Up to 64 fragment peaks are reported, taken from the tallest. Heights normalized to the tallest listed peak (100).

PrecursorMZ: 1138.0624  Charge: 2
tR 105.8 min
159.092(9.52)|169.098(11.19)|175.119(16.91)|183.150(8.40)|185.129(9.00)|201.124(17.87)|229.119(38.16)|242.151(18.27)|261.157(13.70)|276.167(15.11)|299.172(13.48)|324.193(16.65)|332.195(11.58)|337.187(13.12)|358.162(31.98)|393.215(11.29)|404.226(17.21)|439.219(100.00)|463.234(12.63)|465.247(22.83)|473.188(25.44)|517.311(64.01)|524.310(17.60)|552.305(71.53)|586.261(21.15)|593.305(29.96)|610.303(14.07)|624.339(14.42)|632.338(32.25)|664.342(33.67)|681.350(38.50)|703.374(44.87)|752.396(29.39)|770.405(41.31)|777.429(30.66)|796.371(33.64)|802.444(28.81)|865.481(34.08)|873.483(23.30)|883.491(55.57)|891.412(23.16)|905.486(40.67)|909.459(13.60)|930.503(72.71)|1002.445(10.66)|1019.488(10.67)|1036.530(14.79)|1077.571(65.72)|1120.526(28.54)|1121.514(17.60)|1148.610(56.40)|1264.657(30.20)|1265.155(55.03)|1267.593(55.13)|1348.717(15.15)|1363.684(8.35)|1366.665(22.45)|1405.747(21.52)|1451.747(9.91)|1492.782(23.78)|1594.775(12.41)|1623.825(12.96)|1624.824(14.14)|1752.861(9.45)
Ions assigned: 261.157 is y2; 324.193 is b3; 332.195 is y3; 358.162 is internal DLE; 439.219 is b4; 463.234 is y4; 473.188 is internal DLED; 524.310 is a5; 552.305 is b5; 610.303 is y5; 681.350 is b6; 796.371 is b7; 891.412 is y8; 909.459 is b8; 1002.445 is y9-NH3; 1019.488 is y9; 1120.526 is y10; 1267.593 is y11; 1366.665 is y12; 1594.775 is y14
Possible identities:
1. [-17.0265]-QVLDLEDLVFTQGSHFMANK, very strong
Mods: cyclisation to pyroglutamate on the N-terminus | Mass error: +4.9 ppm | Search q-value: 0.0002 | Source protein: U5 small nuclear ribonucleoprotein 200 kDa helicase (Snrnp200, Q6P4T2) | Neutral mass: 2274.110 Da

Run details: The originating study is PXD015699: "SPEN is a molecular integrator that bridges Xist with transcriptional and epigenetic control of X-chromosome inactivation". Sample source (organism): Mus musculus. Experimental condition: material: nuclear extract; extract: GFP-trap immunoprecipitate. Proteins were subjected to digestion with trypsin. Fragmentation by HCD; spectra measured on Q Exactive HF-X.